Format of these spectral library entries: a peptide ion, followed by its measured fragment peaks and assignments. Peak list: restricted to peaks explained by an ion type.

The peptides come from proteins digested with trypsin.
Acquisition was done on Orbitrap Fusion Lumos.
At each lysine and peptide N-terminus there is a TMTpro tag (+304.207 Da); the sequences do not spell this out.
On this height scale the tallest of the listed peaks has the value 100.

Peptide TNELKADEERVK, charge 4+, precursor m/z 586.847
(305.214, 24) tag ion
(353.748, 25) y3(2+)
(418.269, 100) y4(2+)
(451.320, 42) y1
(482.790, 98) y5(2+)
(550.387, 29) y2
(597.870, 24) b5(2+)
(598.998, 15) b10(3+)
(649.346, 33) b3
(690.901, 67) b7(2+)
(755.424, 45) b8(2+)
Match confidence: 99%

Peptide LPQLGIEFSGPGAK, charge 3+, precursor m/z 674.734
(120.081, 12) imm F
(155.081, 7) GP internal
(171.112, 8) LG internal
(226.118, 9) PQ internal
(243.133, 6) IE internal
(305.214, 7) tag ion
(338.719, 64) y4(2+)
(367.230, 10) y5(2+)
(390.303, 12) a1
(396.223, 7) PQLG internal
(418.298, 87) b1
(451.319, 67) y1
(522.356, 28) y2
(579.378, 52) y3
(615.414, 5) a3
(643.409, 81) b3
(668.728, 5) prec-H2O(3+)
(676.430, 76) y4
(728.498, 5) a4
(733.452, 44) y5
(756.492, 33) b4
(796.488, 5) b5-NH3
(813.514, 100) b5
(820.483, 31) y6
(898.600, 5) a6
(926.598, 22) b6
(967.552, 13) y7
(1055.639, 22) b7
(1096.593, 6) y8
Match confidence: 99%

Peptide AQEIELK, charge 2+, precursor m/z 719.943
(305.214, 28) tag ion
(348.256, 22) a1
(376.251, 67) b1
(451.320, 73) y1
(476.315, 7) a2
(504.310, 39) b2
(564.404, 60) y2
(605.358, 18) a3
(633.352, 78) b3
(693.446, 66) y3
(710.936, 13) prec-H2O(2+)
(746.436, 69) b4
(806.530, 37) y4
(847.486, 7) a5
(875.479, 100) b5
(935.570, 20) y5
(988.563, 52) b6
(1046.601, 11) y6-NH3
(1063.633, 29) y6
Match confidence: 99%

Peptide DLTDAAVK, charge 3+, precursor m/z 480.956
(199.071, 4) TD-H2O internal
(217.081, 3) TD internal
(258.108, 4) DAA internal
(305.214, 7) tag ion
(420.241, 32) b1
(451.319, 100) y1
(505.331, 2) a2
(533.324, 25) b2
(550.387, 40) y2
(616.362, 13) b3-H2O
(621.424, 12) y3
(634.372, 10) b3
(731.387, 2) b4-H2O
(749.398, 90) b4
(792.439, 3) a5
(820.435, 27) b5
(863.476, 3) a6
(891.472, 18) b6
Match confidence: 99%

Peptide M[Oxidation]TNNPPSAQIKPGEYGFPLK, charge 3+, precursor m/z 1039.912
(305.214, 19) tag ion
(451.319, 31) y1
(452.250, 12) b1
(603.344, 9) b3-CH4SO
(661.456, 100) y3
(667.339, 17) b3
(717.384, 52) b4-CH4SO
(781.382, 54) b4
(808.527, 13) y4
(865.545, 21) y5
(872.509, 43) y10(2+)
(904.002, 31) b11(2+)
(929.568, 12) PSAQIK internal
(1018.584, 27) prec-CH4SO(3+)
(1018.913, 75) prec-CH4SO(3+) 13C
(1028.608, 11) y6
(1169.173, 27) y16(2+)
(1311.725, 74) y9
(1744.019, 9) y10
Match confidence: 99%